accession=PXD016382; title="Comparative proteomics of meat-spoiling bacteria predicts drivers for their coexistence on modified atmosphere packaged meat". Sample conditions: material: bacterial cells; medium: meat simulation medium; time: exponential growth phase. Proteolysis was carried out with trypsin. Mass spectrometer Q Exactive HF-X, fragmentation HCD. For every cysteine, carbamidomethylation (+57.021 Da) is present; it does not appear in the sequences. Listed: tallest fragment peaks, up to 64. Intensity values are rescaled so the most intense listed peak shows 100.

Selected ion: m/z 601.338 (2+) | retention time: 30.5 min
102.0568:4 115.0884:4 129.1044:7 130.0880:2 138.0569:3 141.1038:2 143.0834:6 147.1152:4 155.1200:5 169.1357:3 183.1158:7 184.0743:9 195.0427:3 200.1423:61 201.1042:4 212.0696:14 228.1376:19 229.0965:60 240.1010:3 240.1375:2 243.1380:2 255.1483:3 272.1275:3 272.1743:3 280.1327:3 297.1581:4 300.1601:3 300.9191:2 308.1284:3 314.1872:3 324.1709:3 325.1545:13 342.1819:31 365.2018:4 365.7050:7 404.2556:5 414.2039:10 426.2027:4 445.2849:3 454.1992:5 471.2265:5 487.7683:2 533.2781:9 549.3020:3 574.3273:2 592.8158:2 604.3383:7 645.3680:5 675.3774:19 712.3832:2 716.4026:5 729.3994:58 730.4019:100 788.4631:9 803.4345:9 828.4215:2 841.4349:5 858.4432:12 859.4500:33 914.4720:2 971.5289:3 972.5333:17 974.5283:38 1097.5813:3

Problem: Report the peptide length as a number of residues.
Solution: 11 amino acid residues.

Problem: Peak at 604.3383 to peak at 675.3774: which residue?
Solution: The interval measures 71.0391 and matches alanine (A), residue mass 71.0371.

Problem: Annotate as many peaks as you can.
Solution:
ion	m/z
immonium E	102.0568
y1-H2O	129.1044
y1-NH3	130.0880
y1	147.1152
a2	200.1423
b2	228.1376
internal AAE	272.1275
internal IDA	300.1601
b3-H2O	325.1545
y3	404.2556
b4	414.2039
y9^2	487.7683
precursor-NH3^2	592.8158
y5	604.3383
y6	675.3774
y7	788.4631
y9	974.5283

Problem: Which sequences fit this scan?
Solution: NIDAIAAEKEK
Assignment confidence: high
Looks chimeric with: NNLEPVSSSPR, charge 2, m/z 600.31; its peaks: b2 229.0965, y2 272.1743, b3 342.1819, b4 471.2265, y5 533.2781, y7 729.3994, y8 858.4432, y9 971.5289